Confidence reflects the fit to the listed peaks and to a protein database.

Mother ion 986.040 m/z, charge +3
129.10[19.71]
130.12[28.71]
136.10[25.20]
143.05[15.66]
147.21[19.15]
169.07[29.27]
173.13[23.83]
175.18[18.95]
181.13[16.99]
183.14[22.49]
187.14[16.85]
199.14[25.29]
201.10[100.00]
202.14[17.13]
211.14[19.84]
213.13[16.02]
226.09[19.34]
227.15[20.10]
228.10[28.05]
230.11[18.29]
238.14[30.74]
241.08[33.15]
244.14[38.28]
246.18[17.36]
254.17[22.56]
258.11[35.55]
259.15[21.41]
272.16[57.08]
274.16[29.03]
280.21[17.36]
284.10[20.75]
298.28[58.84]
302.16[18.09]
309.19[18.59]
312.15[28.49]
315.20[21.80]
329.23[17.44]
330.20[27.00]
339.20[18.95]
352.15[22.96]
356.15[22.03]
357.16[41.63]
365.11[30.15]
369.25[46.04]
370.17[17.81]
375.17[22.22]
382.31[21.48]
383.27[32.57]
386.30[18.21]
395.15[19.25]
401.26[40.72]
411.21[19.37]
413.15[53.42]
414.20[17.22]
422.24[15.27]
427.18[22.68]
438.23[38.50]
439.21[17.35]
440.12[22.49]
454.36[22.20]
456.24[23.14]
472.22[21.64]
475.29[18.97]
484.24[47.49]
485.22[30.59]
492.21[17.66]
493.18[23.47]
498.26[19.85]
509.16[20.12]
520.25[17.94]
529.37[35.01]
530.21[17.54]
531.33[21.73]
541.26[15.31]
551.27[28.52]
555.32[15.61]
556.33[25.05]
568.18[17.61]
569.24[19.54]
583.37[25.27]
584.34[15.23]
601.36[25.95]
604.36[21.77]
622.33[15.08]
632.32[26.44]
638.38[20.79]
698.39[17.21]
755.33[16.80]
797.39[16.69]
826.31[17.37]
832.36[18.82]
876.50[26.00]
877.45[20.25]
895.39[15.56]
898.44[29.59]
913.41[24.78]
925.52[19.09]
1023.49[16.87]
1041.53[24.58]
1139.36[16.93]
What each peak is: 147.21 (y1), 244.14 (y2), 411.21 (y3), 498.26 (y4), 1139.36 (y11), 201.10 (b2), 272.16 (b3), 401.26 (b4), 472.22 (b5), 601.36 (b6), 698.39 (b7), 898.44 (b9), 129.10 (y1-H2O), 130.12 (y1-NH3), 227.15 (y2-NH3), 755.33 (y7-H3PO4), 826.31 (y8-H3PO4), 913.41 (y9-H3PO4), 1041.53 (y11-H3PO4), 183.14 (b2-H2O), 254.17 (b3-H2O), 173.13 (a2)
Call: EAAEAEPAEPSS(ph)PAAEAEGASAS(ph)STSS(ph)PK, 50%; else EAAEAEPAEPS(ph)SPAAEAEGASAS(ph)STSS(ph)PK, 15%; else EAAEAEPAEPSS(ph)PAAEAEGASASS(ph)TSS(ph)PK, 5%
Too few site-determining ions to place the modification firmly.

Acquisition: The sample was taken from Mus musculus. Spectra from Orbitrap Fusion Lumos. MS2 resolution: low (0.5 m/z tolerance).